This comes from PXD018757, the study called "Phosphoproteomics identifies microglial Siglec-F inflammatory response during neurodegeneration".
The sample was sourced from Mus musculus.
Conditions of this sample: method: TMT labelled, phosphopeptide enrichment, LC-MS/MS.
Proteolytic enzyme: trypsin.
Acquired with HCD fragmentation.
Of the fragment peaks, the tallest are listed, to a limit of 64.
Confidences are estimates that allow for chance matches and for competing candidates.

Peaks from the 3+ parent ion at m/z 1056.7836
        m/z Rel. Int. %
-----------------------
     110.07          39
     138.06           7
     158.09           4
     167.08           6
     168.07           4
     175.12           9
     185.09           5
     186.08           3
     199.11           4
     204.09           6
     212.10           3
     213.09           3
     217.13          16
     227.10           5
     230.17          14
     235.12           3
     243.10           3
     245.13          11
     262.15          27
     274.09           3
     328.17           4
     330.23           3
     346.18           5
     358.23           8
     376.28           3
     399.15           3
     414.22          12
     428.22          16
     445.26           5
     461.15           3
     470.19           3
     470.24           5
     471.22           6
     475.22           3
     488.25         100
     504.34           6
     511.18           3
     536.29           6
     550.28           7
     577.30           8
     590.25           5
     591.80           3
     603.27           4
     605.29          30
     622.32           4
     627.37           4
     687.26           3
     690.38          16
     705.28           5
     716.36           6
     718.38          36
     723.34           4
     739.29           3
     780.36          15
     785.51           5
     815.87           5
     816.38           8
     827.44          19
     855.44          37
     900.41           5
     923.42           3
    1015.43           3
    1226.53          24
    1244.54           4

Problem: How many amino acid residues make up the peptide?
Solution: Number of residues: 25.

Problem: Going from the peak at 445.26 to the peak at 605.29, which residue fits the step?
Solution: The step is 160.03; cysteine (C) with carbamidomethylation has residue mass 160.03 and matches it.

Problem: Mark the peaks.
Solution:
- y4, 488.25
- imm(H), 110.07
- b5, 855.44
- b4, 718.38
- b3, 605.29
- y2, 262.15
- y11-H3PO4, 1226.53
- a5, 827.44
- b5²⁺, 428.22
- int. PF-CO, 217.13
- a4, 690.38
- b11²⁺, 780.36
- whole tag, 230.17
- int. PF, 245.13
- y1, 175.12
- a3, 577.30
- b12²⁺ isotope, 816.38
- b1, 358.23
- b7²⁺, 550.28
- y4-NH3, 471.22
- y6, 716.36
- int. PFT, 346.18
- y4-H2O, 470.24
- b12²⁺, 815.87
- b2, 445.26
- y8-H3PO4, 900.41
- int. PFTEDD, 705.28
- int. PFTED, 590.25
- int. PE, 227.10
- int. DP-CO, 185.09
- int. PE-CO, 199.11
- int. PFT-H2O, 328.17
- y5, 603.27
- y1-NH3, 158.09
- int. DP, 213.09
- b8-H2O²⁺, 591.80
- int. PN, 212.10
- int. PFTE, 475.22
- a1, 330.23
- int. HP, 235.12
- int. TEDD, 461.15
- y9-H3PO4, 1015.43

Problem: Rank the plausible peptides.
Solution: (+229.16)-QSC(+57.02)LHPFTEDDAVDPNDS(+79.97)DIDPESR
Conf.: high

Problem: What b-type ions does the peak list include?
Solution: b1, b2, b3, b4, b5, b7, b11 and b12.

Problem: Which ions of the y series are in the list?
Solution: y1, y2, y4, y5 and y6.

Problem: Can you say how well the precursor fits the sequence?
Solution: Against the calculated m/z of 1056.7816, the error is +1.9 ppm.

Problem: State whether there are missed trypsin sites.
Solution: The peptide contains none.